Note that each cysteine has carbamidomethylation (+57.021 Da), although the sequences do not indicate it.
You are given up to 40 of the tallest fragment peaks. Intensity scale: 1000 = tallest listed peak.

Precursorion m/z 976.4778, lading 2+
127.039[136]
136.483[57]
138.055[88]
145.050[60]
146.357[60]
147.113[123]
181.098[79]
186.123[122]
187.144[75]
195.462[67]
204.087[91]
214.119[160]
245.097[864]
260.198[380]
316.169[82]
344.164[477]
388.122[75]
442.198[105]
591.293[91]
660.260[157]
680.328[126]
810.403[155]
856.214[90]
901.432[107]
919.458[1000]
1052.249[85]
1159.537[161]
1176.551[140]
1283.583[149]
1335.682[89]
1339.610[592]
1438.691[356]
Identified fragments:
147.113	y1 +K
260.198	y2 +L
680.328	y5 +SDW[Dioxidation]
919.458	y8 +PAA
1176.551	y10 +QE
1339.610	y11 +Y
1438.691	y12 +V
901.432	y8-H2O
1159.537	y10-NH3
245.097	PM[Oxidation] internal
344.164	PM[Oxidation]V internal
442.198	PAASD internal
660.260	PAASDW[Dioxidation] internal
Top candidate: GVLPM[Oxidation]VYQEPAASDW[Dioxidation]LK
Match confidence: 0.35

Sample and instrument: Organisms in this study: Spodoptera frugiperda and Trichoplusia ni. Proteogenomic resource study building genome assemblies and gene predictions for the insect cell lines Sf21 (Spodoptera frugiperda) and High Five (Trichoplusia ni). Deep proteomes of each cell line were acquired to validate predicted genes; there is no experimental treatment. Experimental condition: strain: High Five; material: cells; extract: tryptic peptides, high pH reversed-phase prefractionated; method: MaxQuant Andromeda peak list, HCD FTMS. The proteins had been digested by trypsin. Peaks come from MaxQuant's processed lists, in which most multiply charged fragments are given as 1+.